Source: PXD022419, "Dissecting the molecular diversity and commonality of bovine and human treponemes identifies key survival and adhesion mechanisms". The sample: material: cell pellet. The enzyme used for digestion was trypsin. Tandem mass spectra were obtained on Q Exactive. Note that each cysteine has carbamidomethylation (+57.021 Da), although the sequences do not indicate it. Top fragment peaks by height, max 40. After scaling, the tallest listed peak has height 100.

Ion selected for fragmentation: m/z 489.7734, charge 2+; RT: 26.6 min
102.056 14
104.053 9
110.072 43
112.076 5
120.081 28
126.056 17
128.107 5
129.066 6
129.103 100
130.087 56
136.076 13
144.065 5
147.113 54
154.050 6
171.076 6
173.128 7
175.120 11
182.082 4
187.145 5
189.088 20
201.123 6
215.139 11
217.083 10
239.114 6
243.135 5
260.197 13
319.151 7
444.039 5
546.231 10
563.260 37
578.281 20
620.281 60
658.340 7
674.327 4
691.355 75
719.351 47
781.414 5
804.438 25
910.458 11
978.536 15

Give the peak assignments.
147.113 = y1 +K, 260.197 = y2 +I, 563.260 = b5, 620.281 = b6 +G, 719.351 = b7 +V, 129.103 = y1-18, 130.087 = y1-17, 546.231 = b5-17, 691.355 = a7, 978.536 = precursor, 120.081 = F immonium

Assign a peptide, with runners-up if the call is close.
RGFSDGVIK - 0.99

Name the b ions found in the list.
b5, b6 and b7.

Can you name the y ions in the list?
y1 and y2.